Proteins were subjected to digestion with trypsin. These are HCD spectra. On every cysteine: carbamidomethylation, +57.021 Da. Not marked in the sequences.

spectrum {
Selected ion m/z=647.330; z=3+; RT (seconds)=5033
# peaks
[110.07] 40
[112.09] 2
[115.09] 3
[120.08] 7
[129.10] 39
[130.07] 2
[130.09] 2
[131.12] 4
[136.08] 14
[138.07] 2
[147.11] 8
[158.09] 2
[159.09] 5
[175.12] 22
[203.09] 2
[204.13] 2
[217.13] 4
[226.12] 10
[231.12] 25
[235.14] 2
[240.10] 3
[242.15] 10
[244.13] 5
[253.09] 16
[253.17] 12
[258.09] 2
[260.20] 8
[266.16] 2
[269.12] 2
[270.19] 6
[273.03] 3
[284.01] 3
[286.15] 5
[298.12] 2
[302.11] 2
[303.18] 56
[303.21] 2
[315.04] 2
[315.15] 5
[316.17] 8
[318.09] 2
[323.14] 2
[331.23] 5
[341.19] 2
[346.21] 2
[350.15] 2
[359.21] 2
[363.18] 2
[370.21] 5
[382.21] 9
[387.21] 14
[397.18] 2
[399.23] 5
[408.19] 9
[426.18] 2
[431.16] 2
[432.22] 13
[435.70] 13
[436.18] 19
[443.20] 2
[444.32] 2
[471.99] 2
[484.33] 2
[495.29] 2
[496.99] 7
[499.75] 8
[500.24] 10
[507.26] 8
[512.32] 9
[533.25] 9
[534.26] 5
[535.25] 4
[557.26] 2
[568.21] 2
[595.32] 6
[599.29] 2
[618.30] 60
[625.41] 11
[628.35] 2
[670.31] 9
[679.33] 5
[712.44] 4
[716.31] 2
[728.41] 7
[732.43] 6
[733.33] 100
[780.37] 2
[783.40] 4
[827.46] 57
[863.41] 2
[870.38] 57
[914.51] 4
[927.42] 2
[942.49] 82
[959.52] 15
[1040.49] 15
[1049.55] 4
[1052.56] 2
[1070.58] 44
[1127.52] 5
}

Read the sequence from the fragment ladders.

A neutral mass of 1938.968 Da follows from the precursor at m/z 647.330 with charge 3+.

Starting from water plus a proton (19.018), the y series reads from the C-terminus:
y1 175.12: +156.10 = R
y2 303.18: +128.06 = Q
y3 432.22: +129.04 = E
y4 618.30: +186.08 = W
y5 733.33: +115.03 = D
y6 870.38: +137.05 = H
Final y -> MH+: 1069.60 = a gap, not read here

b ladder, read from the N-terminal end, beginning with a proton (1.007):
b2 270.19: +269.18 = possibly L/I + R
b3 399.23: +129.04 = E
b4 512.32: +113.09 = L/I
b5 625.41: +113.09 = L/I
b6 712.44: +87.03 = S
b7 827.46: +115.02 = D
b8 942.49: +115.03 = D
b9 1070.58: +128.09 = K

Together the steps give <gap 269.18>ELLSDDKHDWEQR, with each open stretch written as its mass. Each L may be isoleucine.

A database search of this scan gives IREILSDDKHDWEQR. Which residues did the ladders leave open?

269.18 Da is IR, whose residues add up to 269.185.
The peptide's calculated mass is 1938.955 Da.

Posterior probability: 99%
Interpreted peaks: 110.07 = immonium H; 112.09 = immonium R-NH3; 158.09 = y1-NH3; 159.09 = immonium W; 175.12 = y1; 244.13 = int. DK; 253.09 = int. HD; 253.17 = b2-NH3; 266.16 = int. KH; 270.19 = b2; 286.15 = y2-NH3; 302.11 = int. DW; 303.18 = y2; 318.09 = int. SDD; 382.21 = b3-NH3; 399.23 = b3; 431.16 = int. DWE; 432.22 = y3; 435.70 = y6²⁺; 484.33 = a4; 495.29 = b4-NH3; 499.75 = y7²⁺; 512.32 = b4; 568.21 = int. HDWE; 595.32 = b10-H2O²⁺; 618.30 = y4; 625.41 = b5; 712.44 = b6; 733.33 = y5; 827.46 = b7; 870.38 = y6; 942.49 = b8; 1070.58 = b9